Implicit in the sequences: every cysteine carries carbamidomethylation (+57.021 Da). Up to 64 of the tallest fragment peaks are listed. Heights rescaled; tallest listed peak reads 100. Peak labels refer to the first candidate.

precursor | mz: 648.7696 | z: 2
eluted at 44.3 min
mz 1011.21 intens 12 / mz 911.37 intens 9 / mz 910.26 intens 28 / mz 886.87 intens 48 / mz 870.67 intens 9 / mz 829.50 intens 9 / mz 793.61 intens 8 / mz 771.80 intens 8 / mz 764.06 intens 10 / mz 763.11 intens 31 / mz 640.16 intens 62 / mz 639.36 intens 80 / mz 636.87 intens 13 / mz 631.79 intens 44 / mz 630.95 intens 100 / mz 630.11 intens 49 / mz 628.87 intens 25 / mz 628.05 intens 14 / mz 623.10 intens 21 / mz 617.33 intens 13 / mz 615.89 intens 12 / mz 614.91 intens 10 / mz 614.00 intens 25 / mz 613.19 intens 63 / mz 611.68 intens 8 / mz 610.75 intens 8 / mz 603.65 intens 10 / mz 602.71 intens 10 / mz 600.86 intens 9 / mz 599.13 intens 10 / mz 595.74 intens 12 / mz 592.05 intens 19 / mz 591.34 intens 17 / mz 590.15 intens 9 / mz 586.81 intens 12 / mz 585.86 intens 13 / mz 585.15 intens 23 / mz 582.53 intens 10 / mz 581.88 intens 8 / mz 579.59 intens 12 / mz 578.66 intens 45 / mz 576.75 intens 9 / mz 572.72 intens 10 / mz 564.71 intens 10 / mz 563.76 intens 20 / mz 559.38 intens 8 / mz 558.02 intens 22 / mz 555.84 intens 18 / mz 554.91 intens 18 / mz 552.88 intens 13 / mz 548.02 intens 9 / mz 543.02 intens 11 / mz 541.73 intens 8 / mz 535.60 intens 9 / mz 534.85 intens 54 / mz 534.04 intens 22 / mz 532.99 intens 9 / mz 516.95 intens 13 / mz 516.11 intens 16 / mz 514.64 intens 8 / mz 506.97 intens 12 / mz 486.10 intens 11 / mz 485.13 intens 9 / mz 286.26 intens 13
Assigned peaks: 532.99 y4 | 763.11 y6 +DD | 910.26 y7 +F | 1011.21 y8 +T | 555.84 y9^2 +V | 613.19 y10^2 +D | 534.04 b5 | 516.11 b5-H2O or y4-NH3 | 639.36 precursor-H2O^2 | 911.37 y7+i
Best candidate: ADVTFDDDNER [98%]
PTMs: none; Elemental formula: C52H77N15O24; Calculated monoisotopic mass: 1295.5266 Da; Backbone bonds with an ion: 6 of 10; Measured neutral mass: 1295.525 Da

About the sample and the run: The sample material stems from Pieris rapae rapae. Experimental condition: health: wild-caught adult male. The sample was digested using trypsin. Instrument: Orbitrap Fusion Lumos; fragmentation: CID. The fragment scans are low resolution (about ±0.5 m/z).